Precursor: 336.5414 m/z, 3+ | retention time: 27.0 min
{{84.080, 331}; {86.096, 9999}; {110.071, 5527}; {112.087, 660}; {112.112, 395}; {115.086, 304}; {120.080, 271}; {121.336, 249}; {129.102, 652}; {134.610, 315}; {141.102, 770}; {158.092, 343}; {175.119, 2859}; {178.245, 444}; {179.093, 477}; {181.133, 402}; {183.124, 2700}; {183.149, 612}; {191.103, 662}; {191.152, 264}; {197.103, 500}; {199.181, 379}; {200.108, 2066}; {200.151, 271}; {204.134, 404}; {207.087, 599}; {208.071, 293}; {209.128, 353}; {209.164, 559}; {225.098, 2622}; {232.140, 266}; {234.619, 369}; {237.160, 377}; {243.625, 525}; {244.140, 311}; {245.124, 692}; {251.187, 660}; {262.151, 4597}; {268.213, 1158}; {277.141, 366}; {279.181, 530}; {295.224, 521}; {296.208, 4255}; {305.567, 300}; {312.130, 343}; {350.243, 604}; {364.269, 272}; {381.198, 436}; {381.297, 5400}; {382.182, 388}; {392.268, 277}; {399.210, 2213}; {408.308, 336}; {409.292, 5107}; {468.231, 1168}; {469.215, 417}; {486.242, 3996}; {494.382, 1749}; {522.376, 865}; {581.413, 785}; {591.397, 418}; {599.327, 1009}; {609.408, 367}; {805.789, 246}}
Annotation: {"y(1)": 175.119, "y(2)": 262.151, "y(3)": 399.210, "y(3)++": 200.108, "y(4)": 486.242, "y(4)++": 243.625, "y(5)": 599.327, "b(1)": 183.124, "b(2)": 296.208, "b(3)": 409.292, "b(4)": 522.376, "b(5)": 609.408, "y(1)-NH3": 158.092, "y(2)-H2O": 244.140, "y(2)-NH3": 245.124, "y(3)-H2O": 381.198, "y(3)-NH3": 382.182, "y(3)-H2O++": 191.103, "y(4)-H2O": 468.231, "y(4)-NH3": 469.215, "y(4)-H2O++": 234.619, "b(2)-NH3": 279.181, "b(3)-NH3": 392.268, "b(5)-H2O": 591.397, "a(2)": 268.213, "a(3)": 381.297, "a(4)": 494.382, "a(5)": 581.413, "int(SH-CO)": 197.103, "int(SH-H2O)": 207.087, "int(SH)": 225.098, "int(SHS)": 312.130, "Imm-L/I": 86.096, "Imm-H": 110.071, "Imm-R-NH3": 112.087}
Peptide: [+26.0157]-RIILSHSR
ID confidence: 90%
Mods: an acetaldehyde adduct on the N-terminus
Theoretical neutral mass: 1006.6036 Da
Error: -1.2 ppm
Cleavages seen: 7 of 7
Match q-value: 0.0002
Measured neutral mass: 1006.602 Da
Stretches of unproven order: none

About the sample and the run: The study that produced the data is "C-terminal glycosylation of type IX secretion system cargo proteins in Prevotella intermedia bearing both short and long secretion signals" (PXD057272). The specimen is from Prevotella intermedia ATCC 25611 = DSM 20706. Conditions of this sample: strain: ATCC 25611; medium: brain-heart infusion and tryptic soy broth with hemin, vitamin K and cysteine; time: 24 h growth. Enzyme: trypsin. What were the spectra measured on? Orbitrap Fusion Lumos.